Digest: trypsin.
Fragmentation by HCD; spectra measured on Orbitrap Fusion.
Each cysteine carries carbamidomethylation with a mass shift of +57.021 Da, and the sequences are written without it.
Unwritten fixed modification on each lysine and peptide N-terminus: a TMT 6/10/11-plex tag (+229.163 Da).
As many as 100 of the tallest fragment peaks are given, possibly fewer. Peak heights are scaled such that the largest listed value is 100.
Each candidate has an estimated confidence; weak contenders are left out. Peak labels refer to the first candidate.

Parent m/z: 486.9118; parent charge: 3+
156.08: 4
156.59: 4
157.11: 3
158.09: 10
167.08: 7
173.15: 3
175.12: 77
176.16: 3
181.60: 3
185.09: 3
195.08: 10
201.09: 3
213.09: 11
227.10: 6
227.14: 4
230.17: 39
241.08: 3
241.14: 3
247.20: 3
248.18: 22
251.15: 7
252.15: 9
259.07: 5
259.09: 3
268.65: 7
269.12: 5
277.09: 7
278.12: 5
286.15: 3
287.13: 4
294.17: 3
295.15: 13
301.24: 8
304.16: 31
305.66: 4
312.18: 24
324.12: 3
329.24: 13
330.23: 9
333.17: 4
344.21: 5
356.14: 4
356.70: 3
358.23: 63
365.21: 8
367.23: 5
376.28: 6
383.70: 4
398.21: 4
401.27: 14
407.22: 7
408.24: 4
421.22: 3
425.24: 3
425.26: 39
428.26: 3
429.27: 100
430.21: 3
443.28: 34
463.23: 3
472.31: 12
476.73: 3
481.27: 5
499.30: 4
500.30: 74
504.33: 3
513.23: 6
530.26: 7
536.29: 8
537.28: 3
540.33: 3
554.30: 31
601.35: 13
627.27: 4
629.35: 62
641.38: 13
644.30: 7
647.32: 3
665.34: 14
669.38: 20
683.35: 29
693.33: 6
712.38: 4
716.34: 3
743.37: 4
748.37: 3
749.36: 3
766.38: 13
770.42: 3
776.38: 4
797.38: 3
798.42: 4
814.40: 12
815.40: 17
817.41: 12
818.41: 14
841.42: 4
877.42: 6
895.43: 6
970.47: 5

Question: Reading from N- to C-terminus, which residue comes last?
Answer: R, that is, arginine.

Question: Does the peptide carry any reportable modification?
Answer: Yes, this peptide carries oxidation on M5.

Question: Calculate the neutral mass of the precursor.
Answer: 1457.714 Da, the result of (m/z minus 1.00728) times 3.

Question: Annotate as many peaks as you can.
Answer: 156.59 -> y2²⁺; 157.11 -> y1-H2O; 158.09 -> y1-NH3; 175.12 -> y1; 201.09 -> int(AE); 230.17 -> intact tag; 241.08 -> int(EE-H2O); 251.15 -> int(LH); 259.07 -> int(EM[Oxidation]-H2O); 259.09 -> int(EE); 268.65 -> y4-H2O²⁺; 277.09 -> int(EM[Oxidation]); 294.17 -> y2-H2O; 295.15 -> y2-NH3; 312.18 -> y2; 330.23 -> a1; 333.17 -> y5-H2O²⁺; 358.23 -> b1; 401.27 -> a2; 408.24 -> y3-NH3; 425.26 -> y3; 429.27 -> b2; 472.31 -> a3; 500.30 -> b3; 536.29 -> y4-H2O; 537.28 -> y4-NH3; 554.30 -> y4; 601.35 -> a4; 629.35 -> b4; 665.34 -> y5-H2O; 683.35 -> y5; 712.38 -> b5-CH4SO; 766.38 -> y6-CH4SO; 776.38 -> b5; 841.42 -> b6-CH4SO; 895.43 -> y7-CH4SO; 970.47 -> b7-CH4SO

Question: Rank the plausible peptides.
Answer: QAAEM[Oxidation]EELHR
Probability: 99%

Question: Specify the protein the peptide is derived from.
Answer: Protein piccolo (Pclo, Q9JKS6), residues 1791 to 1800 (shared; other genes: 1).

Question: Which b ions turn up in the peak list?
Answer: b1, b2, b3, b4 and b5.

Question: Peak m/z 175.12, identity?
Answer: m/z 175.12 is y1: the last residue (R), charge 1+.

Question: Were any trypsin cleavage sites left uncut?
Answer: Zero missed sites.